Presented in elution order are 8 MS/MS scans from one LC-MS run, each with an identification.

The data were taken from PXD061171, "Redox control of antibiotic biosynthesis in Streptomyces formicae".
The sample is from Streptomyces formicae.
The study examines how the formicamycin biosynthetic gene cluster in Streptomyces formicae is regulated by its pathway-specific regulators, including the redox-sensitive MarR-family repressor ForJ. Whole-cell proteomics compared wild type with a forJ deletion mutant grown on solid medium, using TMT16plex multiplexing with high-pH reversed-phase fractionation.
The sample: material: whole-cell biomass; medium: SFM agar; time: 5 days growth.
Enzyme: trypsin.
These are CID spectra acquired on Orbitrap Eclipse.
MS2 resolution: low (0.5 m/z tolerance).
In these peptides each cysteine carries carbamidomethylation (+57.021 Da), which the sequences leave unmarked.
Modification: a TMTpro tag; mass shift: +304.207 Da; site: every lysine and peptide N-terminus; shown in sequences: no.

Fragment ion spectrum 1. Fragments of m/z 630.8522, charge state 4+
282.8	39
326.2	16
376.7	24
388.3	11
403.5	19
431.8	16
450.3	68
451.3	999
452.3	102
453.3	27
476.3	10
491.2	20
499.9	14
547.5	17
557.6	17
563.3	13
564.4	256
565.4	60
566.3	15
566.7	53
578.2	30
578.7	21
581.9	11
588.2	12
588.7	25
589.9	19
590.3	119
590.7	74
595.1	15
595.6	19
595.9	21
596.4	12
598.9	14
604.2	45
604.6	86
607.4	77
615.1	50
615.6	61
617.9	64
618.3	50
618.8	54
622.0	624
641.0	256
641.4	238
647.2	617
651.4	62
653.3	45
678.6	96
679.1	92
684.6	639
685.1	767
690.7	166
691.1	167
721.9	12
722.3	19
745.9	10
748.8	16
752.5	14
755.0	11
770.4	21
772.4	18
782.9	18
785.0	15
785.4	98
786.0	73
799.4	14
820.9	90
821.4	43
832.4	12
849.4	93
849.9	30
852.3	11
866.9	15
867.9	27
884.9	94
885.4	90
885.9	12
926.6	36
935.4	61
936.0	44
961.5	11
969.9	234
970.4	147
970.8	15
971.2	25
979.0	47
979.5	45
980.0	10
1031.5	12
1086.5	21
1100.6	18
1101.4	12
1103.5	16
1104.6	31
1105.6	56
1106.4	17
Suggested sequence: SDGEIVTNNHVVAGATSIK
How sure: 90%
Mods: only the fixed ones
Protein: Putative protease (KY5_3795, A0A291QBH1)
Neutral mass: 2519.380 Da
Peak labels: 451.3 -> y1; 452.3 -> y1 M+1; 564.4 -> y2; 565.4 -> y2 M+1; 617.9 -> b9²⁺; 647.2 -> y16-H2O³⁺; 651.4 -> y3; 785.4 -> b12²⁺; 820.9 -> b13²⁺; 884.9 -> b15²⁺; 935.4 -> b16²⁺; 969.9 -> b17-H2O²⁺ or y16-H2O²⁺

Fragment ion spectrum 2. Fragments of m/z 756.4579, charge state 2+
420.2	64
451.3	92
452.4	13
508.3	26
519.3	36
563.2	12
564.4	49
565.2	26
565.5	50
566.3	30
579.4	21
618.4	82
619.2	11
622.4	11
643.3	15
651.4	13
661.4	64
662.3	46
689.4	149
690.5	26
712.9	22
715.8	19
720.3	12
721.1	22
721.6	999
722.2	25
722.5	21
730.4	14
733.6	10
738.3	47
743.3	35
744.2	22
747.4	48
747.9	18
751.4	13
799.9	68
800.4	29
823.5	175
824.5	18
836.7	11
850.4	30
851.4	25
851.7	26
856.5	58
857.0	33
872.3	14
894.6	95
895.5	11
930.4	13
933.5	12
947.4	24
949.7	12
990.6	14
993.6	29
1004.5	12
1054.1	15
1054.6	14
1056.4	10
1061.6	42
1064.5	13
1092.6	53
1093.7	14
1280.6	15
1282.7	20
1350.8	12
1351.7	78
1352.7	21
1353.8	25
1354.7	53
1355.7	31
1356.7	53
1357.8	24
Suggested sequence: DVVAPFGAK
How sure: 99%
Mods: only the fixed ones
Neutral mass: 1510.901 Da
Peak labels: 420.2 -> b1; 451.3 -> y1; 452.4 -> y1 M+1; 519.3 -> b2; 579.4 -> y3; 618.4 -> b3; 619.2 -> b3 M+1; 661.4 -> a4; 689.4 -> b4; 690.5 -> b4 M+1; 747.4 -> p-H2O²⁺; 823.5 -> y5; 824.5 -> y5 M+1; 894.6 -> y6; 895.5 -> y6 M+1; 933.5 -> b6; 990.6 -> b7; 993.6 -> y7; 1061.6 -> b8; 1092.6 -> y8; 1093.7 -> y8 M+1

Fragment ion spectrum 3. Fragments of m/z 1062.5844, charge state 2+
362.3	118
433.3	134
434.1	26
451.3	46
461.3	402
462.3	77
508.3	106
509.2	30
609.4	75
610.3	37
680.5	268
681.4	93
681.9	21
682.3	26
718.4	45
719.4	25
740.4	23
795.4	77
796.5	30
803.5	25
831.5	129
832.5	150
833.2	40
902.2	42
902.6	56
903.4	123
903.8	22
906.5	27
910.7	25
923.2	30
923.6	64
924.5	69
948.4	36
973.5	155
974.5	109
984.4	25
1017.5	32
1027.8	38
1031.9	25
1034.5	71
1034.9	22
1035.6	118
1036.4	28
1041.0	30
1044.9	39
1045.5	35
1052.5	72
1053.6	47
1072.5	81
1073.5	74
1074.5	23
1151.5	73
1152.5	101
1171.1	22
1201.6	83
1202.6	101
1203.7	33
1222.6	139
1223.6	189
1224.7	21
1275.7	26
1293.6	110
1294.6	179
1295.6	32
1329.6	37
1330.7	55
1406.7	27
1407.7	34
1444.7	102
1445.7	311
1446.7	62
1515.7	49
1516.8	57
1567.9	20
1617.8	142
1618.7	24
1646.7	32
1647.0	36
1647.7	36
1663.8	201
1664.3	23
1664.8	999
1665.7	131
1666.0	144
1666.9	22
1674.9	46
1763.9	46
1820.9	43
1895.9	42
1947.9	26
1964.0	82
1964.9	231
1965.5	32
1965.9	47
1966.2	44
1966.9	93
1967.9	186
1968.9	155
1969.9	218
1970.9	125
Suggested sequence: GVPCIAAVEQDATGK
How sure: 99%
Mods: only the fixed ones
Protein: Ketol-acid reductoisomerase (NADP(+)) (ilvC, A0A291QG73)
Neutral mass: 2123.154 Da
Peak labels: 362.3 -> b1; 433.3 -> a2 or y1-H2O; 451.3 -> y1; 461.3 -> b2; 462.3 -> b2 M+1; 508.3 -> y2; 509.2 -> y2 M+1; 609.4 -> y3; 610.3 -> y3 M+1; 680.5 -> y4; 681.4 -> y4 M+1; 718.4 -> b4; 719.4 -> b4 M+1; 795.4 -> y5; 796.5 -> y5 M+1; 803.5 -> a5; 831.5 -> b5; 832.5 -> y13²⁺; 902.6 -> b6; 906.5 -> y6-NH3; 923.6 -> y6; 973.5 -> b7; 974.5 -> b7 M+1; 1034.5 -> y7-H2O; 1035.6 -> y7-NH3; 1036.4 -> y7-NH3 M+1; 1052.5 -> y7; 1072.5 -> b8; 1151.5 -> y8; 1201.6 -> b9; 1222.6 -> y9; 1275.7 -> y10-H2O; 1293.6 -> y10; 1329.6 -> b10; 1406.7 -> y11; 1444.7 -> b11; 1515.7 -> b12; 1516.8 -> b12 M+1; 1663.8 -> y13

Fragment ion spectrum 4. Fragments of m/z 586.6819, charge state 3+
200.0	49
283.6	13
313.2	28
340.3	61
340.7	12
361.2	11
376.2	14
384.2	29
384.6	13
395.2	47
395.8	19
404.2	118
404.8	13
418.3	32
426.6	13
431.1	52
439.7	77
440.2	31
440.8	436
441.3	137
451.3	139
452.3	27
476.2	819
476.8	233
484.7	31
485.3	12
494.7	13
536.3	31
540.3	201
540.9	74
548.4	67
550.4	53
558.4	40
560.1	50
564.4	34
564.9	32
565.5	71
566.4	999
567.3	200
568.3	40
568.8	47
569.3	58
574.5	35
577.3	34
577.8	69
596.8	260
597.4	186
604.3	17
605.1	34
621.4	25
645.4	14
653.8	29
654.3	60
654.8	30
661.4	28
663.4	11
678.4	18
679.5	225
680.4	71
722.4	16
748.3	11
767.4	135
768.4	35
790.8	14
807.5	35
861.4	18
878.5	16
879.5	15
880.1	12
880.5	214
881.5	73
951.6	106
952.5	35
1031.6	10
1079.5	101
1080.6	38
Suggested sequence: ALDYIAQIDK
How sure: 99%
Mods: only the fixed ones
Neutral mass: 1757.024 Da
Peak labels: 340.3 -> y3²⁺; 404.2 -> y4²⁺; 439.7 -> y5²⁺; 440.8 -> b5²⁺; 451.3 -> y1; 452.3 -> y1 M+1; 476.2 -> b6²⁺; 540.3 -> b7²⁺; 548.4 -> y2-H2O; 566.4 -> y2; 567.3 -> y2 M+1; 577.8 -> y7²⁺; 596.8 -> b8²⁺; 661.4 -> y3-H2O; 679.5 -> y3; 680.4 -> y3 M+1; 767.4 -> b4; 768.4 -> b4 M+1; 807.5 -> y4; 880.5 -> b5; 881.5 -> b5 M+1; 951.6 -> b6; 952.5 -> b6 M+1; 1079.5 -> b7; 1080.6 -> b7 M+1

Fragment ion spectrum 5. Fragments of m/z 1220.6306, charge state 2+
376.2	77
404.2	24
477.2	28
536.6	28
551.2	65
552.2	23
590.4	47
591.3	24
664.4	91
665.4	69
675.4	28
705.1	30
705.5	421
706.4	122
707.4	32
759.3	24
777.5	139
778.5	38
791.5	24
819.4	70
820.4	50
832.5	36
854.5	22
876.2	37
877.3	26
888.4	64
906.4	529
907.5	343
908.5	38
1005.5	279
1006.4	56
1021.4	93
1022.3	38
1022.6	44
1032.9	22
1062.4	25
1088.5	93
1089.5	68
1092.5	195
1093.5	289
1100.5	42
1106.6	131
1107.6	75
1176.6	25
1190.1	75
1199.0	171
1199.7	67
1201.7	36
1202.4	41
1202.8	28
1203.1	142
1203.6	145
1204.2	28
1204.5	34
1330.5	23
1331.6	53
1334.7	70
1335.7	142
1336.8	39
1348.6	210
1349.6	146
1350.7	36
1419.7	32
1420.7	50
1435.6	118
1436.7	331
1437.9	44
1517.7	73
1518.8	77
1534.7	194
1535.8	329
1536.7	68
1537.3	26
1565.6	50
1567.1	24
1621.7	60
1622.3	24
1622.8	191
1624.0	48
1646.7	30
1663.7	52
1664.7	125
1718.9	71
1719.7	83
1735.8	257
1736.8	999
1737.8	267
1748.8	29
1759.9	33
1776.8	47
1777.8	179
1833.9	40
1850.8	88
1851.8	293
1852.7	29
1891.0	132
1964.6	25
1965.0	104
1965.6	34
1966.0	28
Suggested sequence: ATLDNGETLEADEILFATGR
How sure: 99%
Mods: only the fixed ones
Protein: PF00070 family, FAD-dependent NAD(P)-disulfide oxidoreductase (KY5_7475, A0A291QM00)
Neutral mass: 2439.247 Da
Peak labels: 376.2 -> b1; 404.2 -> y4; 477.2 -> b2; 551.2 -> y5; 552.2 -> y5 M+1; 590.4 -> b3; 591.3 -> b3 M+1; 664.4 -> y6; 705.5 -> b4; 706.4 -> b4 M+1; 777.5 -> y7; 778.5 -> y7 M+1; 791.5 -> a5; 819.4 -> b5; 888.4 -> y8-H2O; 906.4 -> y8; 907.5 -> y8 M+1; 1005.5 -> b7; 1006.4 -> b7 M+1; 1021.4 -> y9; 1022.3 -> y9 M+1; 1088.5 -> b8-H2O; 1092.5 -> y10; 1106.6 -> b8; 1107.6 -> b8 M+1; 1201.7 -> b9-H2O; 1203.6 -> y11-H2O; 1331.6 -> b10-NH3; 1334.7 -> y12; 1348.6 -> b10; 1349.6 -> b10 M+1; 1419.7 -> b11; 1435.6 -> y13; 1517.7 -> b12-NH3; 1518.8 -> b12-NH3 M+1; 1534.7 -> b12; 1621.7 -> y15; 1646.7 -> b13-NH3; 1663.7 -> b13; 1735.8 -> y16; 1759.9 -> b14-NH3; 1776.8 -> b14; 1833.9 -> y17-NH3; 1850.8 -> y17

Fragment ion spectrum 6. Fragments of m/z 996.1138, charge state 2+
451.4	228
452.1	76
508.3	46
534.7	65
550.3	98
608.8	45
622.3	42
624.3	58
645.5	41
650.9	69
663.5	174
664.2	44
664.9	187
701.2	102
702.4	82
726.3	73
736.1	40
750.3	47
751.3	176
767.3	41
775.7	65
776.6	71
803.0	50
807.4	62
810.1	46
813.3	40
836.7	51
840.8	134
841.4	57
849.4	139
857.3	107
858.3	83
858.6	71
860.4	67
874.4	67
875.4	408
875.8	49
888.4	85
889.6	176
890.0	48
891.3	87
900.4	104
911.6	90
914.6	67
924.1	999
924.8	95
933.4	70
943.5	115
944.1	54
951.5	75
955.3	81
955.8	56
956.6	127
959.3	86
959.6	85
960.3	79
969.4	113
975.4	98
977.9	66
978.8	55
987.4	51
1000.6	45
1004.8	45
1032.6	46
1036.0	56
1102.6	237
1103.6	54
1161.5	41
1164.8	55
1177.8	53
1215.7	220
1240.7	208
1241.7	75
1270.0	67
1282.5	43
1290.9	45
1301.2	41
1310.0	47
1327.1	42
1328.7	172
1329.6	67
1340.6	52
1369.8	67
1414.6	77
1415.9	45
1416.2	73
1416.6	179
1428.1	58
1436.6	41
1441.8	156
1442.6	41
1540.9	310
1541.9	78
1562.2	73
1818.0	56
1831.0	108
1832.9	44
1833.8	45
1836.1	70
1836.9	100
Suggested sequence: GFLEHVDLLLVK
How sure: 99%
Mods: only the fixed ones
Protein: Large ribosomal subunit protein bL25 (rplY, A0ABY3WYJ4)
Neutral mass: 1990.213 Da
Peak labels: 451.4 -> y1; 550.3 -> y2; 622.3 -> b3; 645.5 -> y3-H2O; 663.5 -> y3; 664.9 -> b9²⁺; 751.3 -> b4; 776.6 -> y4; 860.4 -> a5; 888.4 -> b5; 889.6 -> y5; 1004.8 -> y6; 1102.6 -> b7; 1103.6 -> b7 M+1; 1215.7 -> b8; 1240.7 -> y8; 1241.7 -> y8 M+1; 1328.7 -> b9; 1329.6 -> b9 M+1; 1369.8 -> y9; 1441.8 -> b10; 1442.6 -> b10 M+1; 1540.9 -> b11; 1541.9 -> b11 M+1

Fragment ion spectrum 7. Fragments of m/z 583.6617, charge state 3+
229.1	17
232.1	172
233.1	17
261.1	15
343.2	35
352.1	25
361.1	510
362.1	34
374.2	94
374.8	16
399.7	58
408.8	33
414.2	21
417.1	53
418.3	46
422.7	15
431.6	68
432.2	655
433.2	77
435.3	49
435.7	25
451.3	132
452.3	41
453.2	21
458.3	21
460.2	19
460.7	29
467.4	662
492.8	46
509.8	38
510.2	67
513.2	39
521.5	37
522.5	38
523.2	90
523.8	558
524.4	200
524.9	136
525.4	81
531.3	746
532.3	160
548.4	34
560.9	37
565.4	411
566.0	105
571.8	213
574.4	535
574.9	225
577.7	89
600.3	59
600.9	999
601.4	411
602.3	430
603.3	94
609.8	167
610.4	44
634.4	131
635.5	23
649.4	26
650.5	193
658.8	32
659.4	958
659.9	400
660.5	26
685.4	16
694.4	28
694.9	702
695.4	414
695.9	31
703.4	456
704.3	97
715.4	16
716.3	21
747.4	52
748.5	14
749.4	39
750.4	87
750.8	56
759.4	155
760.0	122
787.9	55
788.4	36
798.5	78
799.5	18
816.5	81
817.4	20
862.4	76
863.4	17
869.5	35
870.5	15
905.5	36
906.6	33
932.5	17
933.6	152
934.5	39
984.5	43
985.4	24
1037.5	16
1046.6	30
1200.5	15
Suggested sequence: LEIDGTLTIGAGER
How sure: 98%
Mods: only the fixed ones
Protein: Transcriptional regulator, GntR family domain / Aspartate aminotransferase (KY5_3799, A0A291QBF6)
Neutral mass: 1747.963 Da
Peak labels: 352.1 -> y7²⁺; 361.1 -> y3; 362.1 -> y3 M+1; 408.8 -> y8²⁺; 414.2 -> y4-H2O; 432.2 -> y4; 433.2 -> y4 M+1; 467.4 -> b6²⁺; 523.8 -> b7²⁺; 565.4 -> b8-H2O²⁺; 574.4 -> b8²⁺; 577.7 -> p-H2O³⁺; 602.3 -> y6; 603.3 -> y6 M+1; 650.5 -> b10-H2O²⁺; 659.4 -> b10²⁺; 694.9 -> b11²⁺; 703.4 -> y7; 704.3 -> y7 M+1; 747.4 -> a4; 787.9 -> b13²⁺; 798.5 -> y8-H2O; 799.5 -> y8-H2O M+1; 816.5 -> y8; 817.4 -> y8 M+1; 905.5 -> a6; 933.6 -> b6; 934.5 -> b6 M+1; 1046.6 -> b7

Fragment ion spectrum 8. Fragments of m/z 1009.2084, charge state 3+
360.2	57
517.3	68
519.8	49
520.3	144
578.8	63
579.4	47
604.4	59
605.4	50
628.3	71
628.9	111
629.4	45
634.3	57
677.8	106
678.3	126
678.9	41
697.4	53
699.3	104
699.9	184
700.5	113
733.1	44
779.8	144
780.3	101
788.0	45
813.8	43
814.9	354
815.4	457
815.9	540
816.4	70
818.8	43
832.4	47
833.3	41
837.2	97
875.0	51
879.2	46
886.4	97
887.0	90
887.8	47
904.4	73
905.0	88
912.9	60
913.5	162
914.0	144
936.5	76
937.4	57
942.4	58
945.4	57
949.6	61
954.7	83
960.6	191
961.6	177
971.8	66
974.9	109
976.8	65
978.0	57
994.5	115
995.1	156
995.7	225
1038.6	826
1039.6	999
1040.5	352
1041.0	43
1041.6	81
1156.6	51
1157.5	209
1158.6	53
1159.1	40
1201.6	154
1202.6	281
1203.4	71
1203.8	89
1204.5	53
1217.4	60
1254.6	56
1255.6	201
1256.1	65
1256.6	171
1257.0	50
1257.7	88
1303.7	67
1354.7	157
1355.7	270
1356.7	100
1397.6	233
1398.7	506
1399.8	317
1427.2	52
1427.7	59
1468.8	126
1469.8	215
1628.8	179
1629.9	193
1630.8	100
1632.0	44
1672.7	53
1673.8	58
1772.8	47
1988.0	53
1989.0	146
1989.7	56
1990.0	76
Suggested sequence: LVSGPSDPVVVNCPVYPPFYLFVR
How sure: 90%
Mods: only the fixed ones
Protein: cysteine-S-conjugate beta-lyase (KY5_7927c, A0A291QNB3)
Neutral mass: 3024.603 Da
Peak labels: 519.8 -> y8²⁺; 604.4 -> b3; 677.8 -> b11²⁺; 697.4 -> y5; 699.3 -> y11²⁺; 779.8 -> y12²⁺; 815.4 -> b13²⁺; 886.4 -> y14²⁺; 912.9 -> b15²⁺; 942.4 -> b7-H2O; 960.6 -> b7; 994.5 -> b16²⁺; 1038.6 -> y8; 1039.6 -> b8-H2O; 1040.5 -> b8-H2O M+1; 1156.6 -> b9; 1201.6 -> y9; 1202.6 -> y21-H2O²⁺; 1255.6 -> b10; 1354.7 -> b11; 1397.6 -> y11; 1468.8 -> b12; 1628.8 -> b13; 1629.9 -> b13 M+1; 1988.0 -> b16